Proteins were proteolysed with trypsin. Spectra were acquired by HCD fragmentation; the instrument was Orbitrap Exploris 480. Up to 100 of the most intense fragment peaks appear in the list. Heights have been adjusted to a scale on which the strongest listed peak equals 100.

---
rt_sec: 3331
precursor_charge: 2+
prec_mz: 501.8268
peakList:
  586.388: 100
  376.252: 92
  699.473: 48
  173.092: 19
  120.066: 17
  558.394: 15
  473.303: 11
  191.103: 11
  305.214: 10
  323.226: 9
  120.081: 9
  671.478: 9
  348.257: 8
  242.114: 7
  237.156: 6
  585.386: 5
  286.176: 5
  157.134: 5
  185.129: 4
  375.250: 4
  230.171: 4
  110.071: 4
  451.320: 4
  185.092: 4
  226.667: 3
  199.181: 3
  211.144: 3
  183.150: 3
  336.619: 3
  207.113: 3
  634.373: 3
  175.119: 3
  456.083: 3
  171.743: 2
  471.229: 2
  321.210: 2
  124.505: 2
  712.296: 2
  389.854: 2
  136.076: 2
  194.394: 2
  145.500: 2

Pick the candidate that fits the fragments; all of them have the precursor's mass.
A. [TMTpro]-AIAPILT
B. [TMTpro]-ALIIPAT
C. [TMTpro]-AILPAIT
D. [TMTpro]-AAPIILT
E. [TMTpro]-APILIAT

Option E: [TMTpro]-APILIAT.

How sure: 0.98
Assigned peaks: 120.066 (y(1)) | 157.134 (int(IA-CO)) | 173.092 (y(2)-H2O) | 183.150 (int(PI-CO)) | 185.129 (int(IA)) | 191.103 (y(2)) | 211.144 (int(PI)) | 286.176 (y(3)-H2O) | 305.214 (cleaved tag) | 348.257 (a(1)) | 376.252 (b(1)) | 473.303 (b(2)) | 558.394 (a(3)) | 586.388 (b(3)) | 671.478 (a(4)) | 699.473 (b(4))